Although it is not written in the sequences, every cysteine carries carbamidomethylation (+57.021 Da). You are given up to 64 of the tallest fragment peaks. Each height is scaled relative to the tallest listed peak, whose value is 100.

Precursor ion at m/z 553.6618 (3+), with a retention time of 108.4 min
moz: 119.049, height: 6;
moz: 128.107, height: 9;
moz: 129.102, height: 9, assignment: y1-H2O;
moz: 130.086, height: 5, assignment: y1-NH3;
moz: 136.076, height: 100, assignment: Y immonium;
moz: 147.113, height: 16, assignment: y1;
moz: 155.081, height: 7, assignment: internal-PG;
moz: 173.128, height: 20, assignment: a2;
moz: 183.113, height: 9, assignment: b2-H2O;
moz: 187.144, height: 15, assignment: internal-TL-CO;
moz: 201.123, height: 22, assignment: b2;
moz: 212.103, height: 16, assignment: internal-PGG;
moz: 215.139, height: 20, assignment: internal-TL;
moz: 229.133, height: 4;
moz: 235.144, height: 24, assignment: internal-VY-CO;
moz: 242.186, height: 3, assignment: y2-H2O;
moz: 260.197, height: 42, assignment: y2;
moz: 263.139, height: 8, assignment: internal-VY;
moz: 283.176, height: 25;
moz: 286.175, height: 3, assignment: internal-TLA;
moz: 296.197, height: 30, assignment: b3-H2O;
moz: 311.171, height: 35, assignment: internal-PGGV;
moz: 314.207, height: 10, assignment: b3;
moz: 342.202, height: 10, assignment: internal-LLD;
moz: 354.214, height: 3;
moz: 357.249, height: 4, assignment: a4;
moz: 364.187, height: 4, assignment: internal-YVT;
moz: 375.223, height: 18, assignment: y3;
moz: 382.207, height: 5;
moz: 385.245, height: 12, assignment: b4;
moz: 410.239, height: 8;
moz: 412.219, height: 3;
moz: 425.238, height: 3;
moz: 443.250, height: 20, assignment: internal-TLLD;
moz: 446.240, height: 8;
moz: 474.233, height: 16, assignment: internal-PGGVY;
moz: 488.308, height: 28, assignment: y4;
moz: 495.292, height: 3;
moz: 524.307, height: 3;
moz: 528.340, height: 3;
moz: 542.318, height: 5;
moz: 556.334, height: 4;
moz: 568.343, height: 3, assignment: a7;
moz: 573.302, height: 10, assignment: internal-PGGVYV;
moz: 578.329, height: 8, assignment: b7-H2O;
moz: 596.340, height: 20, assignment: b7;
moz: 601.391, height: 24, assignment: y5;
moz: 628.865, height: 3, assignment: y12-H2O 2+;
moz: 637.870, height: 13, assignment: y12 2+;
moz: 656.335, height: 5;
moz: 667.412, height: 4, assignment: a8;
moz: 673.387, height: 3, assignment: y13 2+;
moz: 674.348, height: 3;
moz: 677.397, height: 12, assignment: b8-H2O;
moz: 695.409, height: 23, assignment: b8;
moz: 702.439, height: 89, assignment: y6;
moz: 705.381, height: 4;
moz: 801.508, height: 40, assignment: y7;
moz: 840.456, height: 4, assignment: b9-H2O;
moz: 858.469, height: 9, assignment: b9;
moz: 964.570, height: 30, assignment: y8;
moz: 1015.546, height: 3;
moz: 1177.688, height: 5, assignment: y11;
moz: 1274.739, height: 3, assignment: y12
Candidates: {"VTLAPGGVYVTLLDIK": "firm"}
PTMs: none
Monoisotopic mass: 1657.9655 Da
Precursor mass error: -1.1 ppm
Bond coverage: 13 of 15
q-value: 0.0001

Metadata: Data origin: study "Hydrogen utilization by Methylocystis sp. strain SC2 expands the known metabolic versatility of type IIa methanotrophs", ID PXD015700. The sample material stems from Methylocystis hydrogenophila. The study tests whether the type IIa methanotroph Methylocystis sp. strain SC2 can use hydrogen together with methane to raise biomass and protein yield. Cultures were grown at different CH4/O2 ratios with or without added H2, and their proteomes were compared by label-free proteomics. Recorded for this sample: strain: SC2; material: cells. Digestion was done with trypsin. Recorded on Q Exactive.